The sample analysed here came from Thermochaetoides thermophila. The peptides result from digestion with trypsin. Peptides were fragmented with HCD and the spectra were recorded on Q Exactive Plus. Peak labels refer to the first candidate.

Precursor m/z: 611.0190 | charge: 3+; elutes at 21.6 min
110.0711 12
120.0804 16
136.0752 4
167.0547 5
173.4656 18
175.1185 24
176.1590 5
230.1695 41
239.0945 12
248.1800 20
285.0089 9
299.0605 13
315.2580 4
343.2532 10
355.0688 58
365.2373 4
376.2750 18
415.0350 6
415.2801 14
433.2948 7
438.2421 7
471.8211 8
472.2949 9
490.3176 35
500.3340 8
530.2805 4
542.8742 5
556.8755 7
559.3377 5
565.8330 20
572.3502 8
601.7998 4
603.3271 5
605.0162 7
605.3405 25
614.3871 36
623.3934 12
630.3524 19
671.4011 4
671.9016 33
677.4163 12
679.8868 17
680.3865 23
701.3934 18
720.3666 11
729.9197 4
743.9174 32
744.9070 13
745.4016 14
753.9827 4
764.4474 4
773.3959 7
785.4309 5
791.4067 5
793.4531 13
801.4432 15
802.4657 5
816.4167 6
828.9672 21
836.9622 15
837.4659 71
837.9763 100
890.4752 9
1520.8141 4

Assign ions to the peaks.
175.1185: y(1) +R
572.3502: y(5)
701.3934: y(6) +E
816.4167: y(7) +D
680.3865: y(9)++ +WK(+229.16)
744.9070: y(10)++ +E
343.2532: b(1) +(+229.16)-L
472.2949: b(2) +E
565.8330: b(5)++ +WK(+229.16)D
630.3524: b(6)++ +E
679.8868: b(7)++ +V
743.9174: b(8)++ +Q
793.4531: b(9)++ +V
828.9672: b(10)++ +A
315.2580: a(1)
605.0162: prec-H2O+++
605.3405: prec-NH3+++
230.1695: tag ion

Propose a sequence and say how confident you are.
(+229.16)-LEWK(+229.16)DEVQVAR
P(correct): 99%

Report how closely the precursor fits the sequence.
Expected m/z 611.0208; deviation -2.9 ppm.

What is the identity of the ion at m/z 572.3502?
m/z 572.3502 = y(5); the last 5 residues (VQVAR), charge 1+.

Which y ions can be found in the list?
y1, y5, y6, y7, y9 and y10.